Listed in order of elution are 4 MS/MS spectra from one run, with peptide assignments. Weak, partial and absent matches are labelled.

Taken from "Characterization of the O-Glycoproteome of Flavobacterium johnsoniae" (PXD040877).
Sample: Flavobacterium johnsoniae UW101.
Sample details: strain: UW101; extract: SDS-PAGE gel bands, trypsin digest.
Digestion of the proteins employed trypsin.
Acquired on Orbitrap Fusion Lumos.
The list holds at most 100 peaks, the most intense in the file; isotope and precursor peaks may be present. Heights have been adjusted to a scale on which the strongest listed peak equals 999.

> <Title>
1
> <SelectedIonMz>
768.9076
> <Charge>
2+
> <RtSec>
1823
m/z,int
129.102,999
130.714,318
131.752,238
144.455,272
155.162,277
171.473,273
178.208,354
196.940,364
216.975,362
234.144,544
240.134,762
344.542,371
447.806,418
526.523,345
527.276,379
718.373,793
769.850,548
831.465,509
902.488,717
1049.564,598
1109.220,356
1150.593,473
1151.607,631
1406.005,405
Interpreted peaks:
| m/z | ion |
|---|---|
| 234.144 | y2 |
| 718.373 | y7 |
| 831.465 | y8 |
| 902.488 | y9 |
| 1049.564 | y10 |
| 1150.593 | y11 |
| 129.102 | y1-H2O |
| 240.134 | b2-H2O |
Putative IDs: {"EKQTFALGVNDVSK at M+1": 0.90}

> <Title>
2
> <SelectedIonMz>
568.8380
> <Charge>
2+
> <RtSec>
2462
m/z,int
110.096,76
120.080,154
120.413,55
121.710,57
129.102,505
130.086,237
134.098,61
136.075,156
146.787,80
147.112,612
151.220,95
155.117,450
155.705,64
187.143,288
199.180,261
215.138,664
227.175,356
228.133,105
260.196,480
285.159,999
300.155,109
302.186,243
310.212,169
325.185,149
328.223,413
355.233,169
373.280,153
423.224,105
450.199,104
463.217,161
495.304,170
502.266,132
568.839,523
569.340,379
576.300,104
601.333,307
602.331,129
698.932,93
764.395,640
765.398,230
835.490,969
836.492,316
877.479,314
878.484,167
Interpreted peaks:
| m/z | ion |
|---|---|
| 147.112 | y1 |
| 260.196 | y2 |
| 373.280 | y3 |
| 835.490 | y7 |
| 302.186 | b2 |
| 502.266 | b4 |
| 601.333 | b5 |
| 764.395 | b6 |
| 877.479 | b7 |
| 129.102 | y1-H2O |
| 130.086 | y1-NH3 |
| 285.159 | b2-NH3 |
| 568.839 | parent^2+ |
| 199.180 | internal-IL-CO |
| 227.175 | internal-IL |
| 300.155 | internal-AEV |
| 463.217 | internal-AEVY |
| 120.080 | immonium F |
| 136.075 | immonium Y |
| 569.340 | parent^2+ 13C |
| 602.331 | b5 13C |
| 765.398 | b6 13C |
| 836.492 | y7 13C |
| 878.484 | b7 13C |
Putative IDs: {"[Delta:H(2)C(2)]-FKAEVYILK": 0.75, "something else": 0.25}

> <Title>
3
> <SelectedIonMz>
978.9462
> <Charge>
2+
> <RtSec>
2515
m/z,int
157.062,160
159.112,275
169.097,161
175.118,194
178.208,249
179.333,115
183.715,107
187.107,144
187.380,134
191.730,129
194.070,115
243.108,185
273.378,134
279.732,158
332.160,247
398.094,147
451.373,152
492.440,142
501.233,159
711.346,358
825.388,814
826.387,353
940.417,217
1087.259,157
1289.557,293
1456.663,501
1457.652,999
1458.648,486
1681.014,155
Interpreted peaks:
| m/z | ion |
|---|---|
| 175.118 | y1 |
| 711.346 | y5 |
| 825.388 | y6 |
| 940.417 | y7 |
| 1289.557 | y9 |
| 1457.652 | y11 |
| 187.107 | b2 |
| 169.097 | b2-H2O |
| 159.112 | a2 |
| 243.108 | internal-ANG |
| 332.160 | internal-PAY |
| 826.387 | y6 13C |
| 1458.648 | y11 13C |
Putative IDs: {"SVANGAPAYWN[Deamidated]NPYFER": 0.85, "something else": 0.15}

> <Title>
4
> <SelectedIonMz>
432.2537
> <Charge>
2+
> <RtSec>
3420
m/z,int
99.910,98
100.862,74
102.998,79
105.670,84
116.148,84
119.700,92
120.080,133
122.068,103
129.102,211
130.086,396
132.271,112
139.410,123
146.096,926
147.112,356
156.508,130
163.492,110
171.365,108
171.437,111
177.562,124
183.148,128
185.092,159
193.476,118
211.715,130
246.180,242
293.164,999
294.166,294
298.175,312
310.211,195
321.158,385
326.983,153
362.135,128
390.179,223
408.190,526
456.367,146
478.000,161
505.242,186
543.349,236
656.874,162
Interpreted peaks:
| m/z | ion |
|---|---|
| 147.112 | y1 |
| 246.180 | y2 |
| 543.349 | y5 |
| 321.158 | b2 |
| 408.190 | b3 |
| 505.242 | b4 |
| 129.102 | y1-H2O |
| 130.086 | y1-NH3 |
| 390.179 | b3-H2O |
| 146.096 | a1 |
| 293.164 | a2 |
| 185.092 | internal-SP |
| 298.175 | internal-SPL |
| 310.211 | internal-PLV |
| 120.080 | immonium F |
| 294.166 | a2 13C |
Putative IDs: {"[Delta:H(2)C(2)]-FFSPLVK": 0.85, "something else": 0.15}